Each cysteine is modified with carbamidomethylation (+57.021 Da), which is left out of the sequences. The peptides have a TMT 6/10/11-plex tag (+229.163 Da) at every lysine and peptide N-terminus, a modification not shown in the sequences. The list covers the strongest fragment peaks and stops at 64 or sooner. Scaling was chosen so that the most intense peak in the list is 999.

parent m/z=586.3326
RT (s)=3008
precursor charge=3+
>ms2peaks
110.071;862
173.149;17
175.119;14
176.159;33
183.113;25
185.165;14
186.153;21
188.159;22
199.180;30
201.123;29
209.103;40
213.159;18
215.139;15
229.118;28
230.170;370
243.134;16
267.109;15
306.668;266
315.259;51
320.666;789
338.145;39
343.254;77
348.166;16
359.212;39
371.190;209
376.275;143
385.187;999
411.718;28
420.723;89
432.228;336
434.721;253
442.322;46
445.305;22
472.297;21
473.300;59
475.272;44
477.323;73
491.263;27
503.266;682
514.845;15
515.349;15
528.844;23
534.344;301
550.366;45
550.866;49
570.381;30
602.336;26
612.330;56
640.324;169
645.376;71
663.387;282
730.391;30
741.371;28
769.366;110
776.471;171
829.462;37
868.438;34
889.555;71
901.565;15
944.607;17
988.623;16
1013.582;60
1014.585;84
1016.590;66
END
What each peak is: b5(2+) 385.187, immonium H 110.071, b4(2+) 320.666, b3 503.266, intact tag 230.170, b2 432.228, y3 534.344, y4 663.387, b6(2+) 434.721, y5 776.471, b4 640.324, y1 376.275, b5 769.366, y2 477.323, y4-H2O 645.376, y6 889.555, b9(2+) 612.330, a3 475.272, internal AH 209.103, internal AHE 338.145, b6 868.438, internal EV-CO 201.123, internal EV 229.118, a5 741.371, b7(2+) 491.263, internal VL 213.159, y7 988.623, internal IE 243.134, internal IE-CO 215.139, internal HE 267.109, internal VL-CO 185.165
Best hit: SDAHEVLIEGTK
Posterior probability: 0.99
Alternatives: none close
Monoisotopic mass: 1755.9773 Da
Error: -0.7 ppm
Share of listed intensity explained: 79%
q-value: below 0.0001
From protein: EG:8D8.1 protein (fs(1)N, O76904)
Position in protein: 1174-1185
Species: Drosophila melanogaster

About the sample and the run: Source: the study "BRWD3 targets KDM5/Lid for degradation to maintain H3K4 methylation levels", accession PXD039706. The analysed material came from Drosophila melanogaster. Sample conditions: material: embryos; time: 18-24 h after egg laying; extract: anti-HA immunoprecipitation; mixed conditions: BRWD3-HA IP and Oregon-R control IP, 3 replicates each. Digestion was done with trypsin. Instrument: Orbitrap Fusion, HCD.